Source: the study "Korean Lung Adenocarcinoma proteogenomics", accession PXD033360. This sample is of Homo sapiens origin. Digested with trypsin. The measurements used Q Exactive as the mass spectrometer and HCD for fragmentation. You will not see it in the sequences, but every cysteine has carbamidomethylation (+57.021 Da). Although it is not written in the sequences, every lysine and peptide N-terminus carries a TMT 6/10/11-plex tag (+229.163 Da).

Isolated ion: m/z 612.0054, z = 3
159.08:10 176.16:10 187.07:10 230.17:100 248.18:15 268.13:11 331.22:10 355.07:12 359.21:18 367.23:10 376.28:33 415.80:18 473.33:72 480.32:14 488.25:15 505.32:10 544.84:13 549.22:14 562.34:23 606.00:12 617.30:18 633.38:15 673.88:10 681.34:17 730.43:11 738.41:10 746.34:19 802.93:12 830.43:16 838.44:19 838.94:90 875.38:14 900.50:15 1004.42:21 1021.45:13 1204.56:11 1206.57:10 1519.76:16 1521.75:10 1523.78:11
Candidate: EEEEEEKPK 99%
Formula: C71[13C]12H135N14[15N]3O28
Calculated monoisotopic mass: 1832.9976 Da
Error: -1.8 ppm
Cleavages seen: 8 of 8
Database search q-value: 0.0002
Organism: Homo sapiens
Precursor neutral mass: 1832.994 Da
Order not shown by the fragments: none
Peak assignments: 376.28 -> y1, 473.33 -> y2, 415.80 -> y3^2, 480.32 -> y4^2, 544.84 -> y5^2, 673.88 -> y7^2, 738.41 -> y8^2, 359.21 -> b1, 488.25 -> b2, 617.30 -> b3, 746.34 -> b4, 875.38 -> b5, 1004.42 -> b6, 681.34 -> b7^2, 331.22 -> a1, 606.00 -> precursor-H2O^3, 230.17 -> tag ion